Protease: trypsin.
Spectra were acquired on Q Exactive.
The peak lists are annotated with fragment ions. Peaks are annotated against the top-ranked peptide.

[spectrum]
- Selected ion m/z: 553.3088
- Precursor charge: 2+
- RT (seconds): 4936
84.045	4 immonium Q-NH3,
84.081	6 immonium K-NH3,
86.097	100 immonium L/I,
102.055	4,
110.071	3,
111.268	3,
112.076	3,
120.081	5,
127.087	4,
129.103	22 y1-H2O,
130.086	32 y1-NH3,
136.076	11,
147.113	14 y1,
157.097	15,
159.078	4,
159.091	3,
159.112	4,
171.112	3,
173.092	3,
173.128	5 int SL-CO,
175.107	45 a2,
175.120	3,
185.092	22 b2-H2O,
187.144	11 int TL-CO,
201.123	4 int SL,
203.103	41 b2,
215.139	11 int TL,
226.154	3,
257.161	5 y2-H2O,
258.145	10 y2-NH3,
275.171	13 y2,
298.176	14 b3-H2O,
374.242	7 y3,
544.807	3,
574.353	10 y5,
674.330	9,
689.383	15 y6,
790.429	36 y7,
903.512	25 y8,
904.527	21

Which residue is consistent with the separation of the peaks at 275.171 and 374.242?
Between the peaks lies a gap of 99.071, matching valine (V), for which the residue mass is 99.068.

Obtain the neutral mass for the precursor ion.
1104.603 Da, calculated as (m/z − 1.00728) × 2.

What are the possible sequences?
TTLTDSLVQK [99%]

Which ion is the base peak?
Identity of m/z 86.097: immonium L/I - the immonium ion of leucine or isoleucine.

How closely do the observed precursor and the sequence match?
That is an error of +0.4 ppm, since the calculated m/z is 553.3086.

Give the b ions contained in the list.
b2.

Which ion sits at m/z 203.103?
Assignment for m/z 203.103: b2, i.e. the first 2 residues (TT), charge 1+.